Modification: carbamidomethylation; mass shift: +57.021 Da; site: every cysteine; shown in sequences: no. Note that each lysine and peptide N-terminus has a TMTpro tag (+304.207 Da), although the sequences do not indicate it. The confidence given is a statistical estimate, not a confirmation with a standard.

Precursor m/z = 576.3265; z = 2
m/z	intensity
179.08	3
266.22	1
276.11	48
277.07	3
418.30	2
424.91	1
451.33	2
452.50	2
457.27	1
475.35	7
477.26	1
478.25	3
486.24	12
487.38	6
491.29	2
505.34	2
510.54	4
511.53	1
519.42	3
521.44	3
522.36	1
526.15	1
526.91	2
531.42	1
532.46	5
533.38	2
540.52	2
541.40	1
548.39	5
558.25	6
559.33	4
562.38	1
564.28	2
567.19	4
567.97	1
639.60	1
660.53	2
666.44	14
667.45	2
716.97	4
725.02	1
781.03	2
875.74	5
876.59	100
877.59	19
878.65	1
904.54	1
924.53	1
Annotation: 179.08 (y1 +C), 276.11 (y2 +P), 486.24 (y4 +PL), 418.30 (b1 +L), 519.42 (b2 +T), 666.44 (b3 +F), 876.59 (b5 +PL), 667.45 (b3 isotope), 877.59 (b5 isotope)
What it could be:
* LTFPLPC | 95%
Mods: only the fixed ones; Intensity explained: 67%; Bonds covered: 5 of 6; From protein: DCC-interacting protein 13-alpha (APPL1, Q9UKG1); Residues: 564-570; Species: Homo sapiens; Measured neutral mass: 1150.638 Da; Peptide ends: one end was not made by the enzyme

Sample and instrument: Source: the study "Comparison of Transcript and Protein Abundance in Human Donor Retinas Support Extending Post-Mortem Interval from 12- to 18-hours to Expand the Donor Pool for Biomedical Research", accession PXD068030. Sample from Homo sapiens. The sample: material: retina (macular punch inferior to fovea); mixed in multiplex: post-mortem interval 12 h and 18 h, 7 donors; fraction: high pH fraction 30% acetonitrile. Digestion enzyme: trypsin. Setup: Orbitrap Eclipse, CID. The fragment scans are low resolution (about ±0.5 m/z).